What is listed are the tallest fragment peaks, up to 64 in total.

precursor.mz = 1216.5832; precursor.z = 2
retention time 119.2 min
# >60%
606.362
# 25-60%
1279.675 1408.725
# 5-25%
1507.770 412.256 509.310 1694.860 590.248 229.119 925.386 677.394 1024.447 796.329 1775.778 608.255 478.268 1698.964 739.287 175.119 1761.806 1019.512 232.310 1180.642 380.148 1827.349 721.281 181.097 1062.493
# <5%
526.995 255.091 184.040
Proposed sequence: EVYTDMWVEPEAAAYAPPPPAK - fairly confident
Calculated mass: 2431.1406 Da | Backbone bonds with an ion: 10 of 21 | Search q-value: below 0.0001 | Species: Mus musculus | Stretches of unproven order: E1-V2, Y3-D5, P10-Y15, P19-K22
Peak annotations: y4 = 412.256; y5 +P = 509.310; y6 +P = 606.362; y7 +A = 677.394; y13 = 1279.675; y14 +E = 1408.725; y15 +V = 1507.770; b2 +EV = 229.119; b5 +YTD = 608.255; b6 +M = 739.287; b7 +W = 925.386; b8 +V = 1024.447; b5-H2O = 590.248; b6-H2O = 721.281; int(YTD) = 380.148

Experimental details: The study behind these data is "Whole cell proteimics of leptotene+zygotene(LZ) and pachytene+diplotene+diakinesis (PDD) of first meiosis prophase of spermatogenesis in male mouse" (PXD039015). Source organism: Mus musculus. Protease: trypsin. Instrument = Q Exactive Plus; fragmentation = HCD.